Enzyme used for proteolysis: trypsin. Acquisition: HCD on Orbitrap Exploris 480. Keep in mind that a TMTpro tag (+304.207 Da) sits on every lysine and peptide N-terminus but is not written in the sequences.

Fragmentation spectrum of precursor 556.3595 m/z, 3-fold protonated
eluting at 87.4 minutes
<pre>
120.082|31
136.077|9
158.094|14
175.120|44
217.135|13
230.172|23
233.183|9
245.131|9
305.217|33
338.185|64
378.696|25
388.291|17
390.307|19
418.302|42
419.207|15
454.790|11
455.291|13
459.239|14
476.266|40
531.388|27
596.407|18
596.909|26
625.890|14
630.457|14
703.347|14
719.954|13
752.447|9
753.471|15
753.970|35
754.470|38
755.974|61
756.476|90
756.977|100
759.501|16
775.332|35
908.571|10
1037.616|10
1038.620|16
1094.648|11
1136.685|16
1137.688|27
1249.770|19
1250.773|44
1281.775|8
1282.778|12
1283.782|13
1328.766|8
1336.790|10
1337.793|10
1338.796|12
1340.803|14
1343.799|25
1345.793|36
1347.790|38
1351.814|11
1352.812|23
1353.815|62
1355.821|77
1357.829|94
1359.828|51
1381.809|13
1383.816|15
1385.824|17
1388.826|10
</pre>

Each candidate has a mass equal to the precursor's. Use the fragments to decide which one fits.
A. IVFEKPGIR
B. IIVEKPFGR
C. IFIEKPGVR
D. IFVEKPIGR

The answer is B, IIVEKPFGR. Matched b and y ions per candidate: 3 for A, 12 for B, 3 for C and 3 for D.

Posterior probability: 0.99
Peak labels:
| m/z | ion |
|---|---|
| 120.082 | immonium F |
| 158.094 | y1-NH3 |
| 175.120 | y1 |
| 305.217 | tag ion |
| 390.307 | a1 |
| 418.302 | b1 |
| 454.790 | y5++ |
| 459.239 | y4-NH3 |
| 476.266 | y4 |
| 531.388 | b2 |
| 596.407 | b5++ |
| 630.457 | b3 |
| 759.501 | b4 |
| 908.571 | y5 |
| 1037.616 | y6 |
| 1136.685 | y7 |
| 1249.770 | y8 |